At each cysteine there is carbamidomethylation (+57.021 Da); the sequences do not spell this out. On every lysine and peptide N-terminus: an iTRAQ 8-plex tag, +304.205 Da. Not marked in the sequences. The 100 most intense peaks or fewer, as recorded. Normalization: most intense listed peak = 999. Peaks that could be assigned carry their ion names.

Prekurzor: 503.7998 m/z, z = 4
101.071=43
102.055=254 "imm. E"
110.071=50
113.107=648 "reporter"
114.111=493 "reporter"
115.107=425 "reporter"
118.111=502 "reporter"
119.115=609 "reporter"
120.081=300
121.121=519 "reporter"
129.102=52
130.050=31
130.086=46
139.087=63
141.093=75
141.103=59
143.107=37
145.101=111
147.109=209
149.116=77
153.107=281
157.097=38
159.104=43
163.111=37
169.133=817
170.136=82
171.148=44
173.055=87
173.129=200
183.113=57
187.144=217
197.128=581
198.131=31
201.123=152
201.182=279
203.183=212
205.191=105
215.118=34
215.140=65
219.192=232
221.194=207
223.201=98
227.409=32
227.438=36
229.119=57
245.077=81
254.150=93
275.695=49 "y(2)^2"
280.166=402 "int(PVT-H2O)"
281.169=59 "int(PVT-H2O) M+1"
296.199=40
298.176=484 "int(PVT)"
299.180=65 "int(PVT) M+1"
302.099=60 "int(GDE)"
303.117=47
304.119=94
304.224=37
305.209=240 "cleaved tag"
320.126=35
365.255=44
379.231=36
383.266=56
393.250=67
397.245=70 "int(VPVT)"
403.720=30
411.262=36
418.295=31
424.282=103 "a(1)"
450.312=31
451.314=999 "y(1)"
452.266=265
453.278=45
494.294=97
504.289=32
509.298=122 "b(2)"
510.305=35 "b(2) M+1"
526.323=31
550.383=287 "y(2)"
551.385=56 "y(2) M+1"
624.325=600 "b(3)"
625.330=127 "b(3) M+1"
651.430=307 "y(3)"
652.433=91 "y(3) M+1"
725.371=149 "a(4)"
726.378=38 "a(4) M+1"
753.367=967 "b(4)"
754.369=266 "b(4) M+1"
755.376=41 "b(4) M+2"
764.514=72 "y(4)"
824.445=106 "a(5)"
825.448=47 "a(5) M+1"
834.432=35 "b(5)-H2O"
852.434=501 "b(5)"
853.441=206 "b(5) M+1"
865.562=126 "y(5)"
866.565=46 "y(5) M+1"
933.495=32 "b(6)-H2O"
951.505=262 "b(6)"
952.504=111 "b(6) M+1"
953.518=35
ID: FGDEVVPVTITVK
Posterior probability: 99%
Modifications: only the fixed ones
Chemical formula: C79[13C]14H154N20[15N]2O26
Theoretical neutral mass: 2011.1815 Da
Error: -5.7 ppm
Bond coverage: 10 of 12
From protein: Acetyl-CoA acetyltransferase, mitochondrial (ACAT1, A0A8C2RP62)
Protein positions: 271-283
Taxon: Capra hircus
Residues the ladder does not order: F1-G2, P7-V8

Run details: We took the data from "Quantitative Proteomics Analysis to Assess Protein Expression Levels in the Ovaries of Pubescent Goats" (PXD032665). Sample species: Capra hircus. Sample conditions: strain: Anhui white goat; material: ovary; itraq mix: prepubertal and pubertal ovaries. The peptides result from digestion with trypsin. The data come from Q Exactive HF.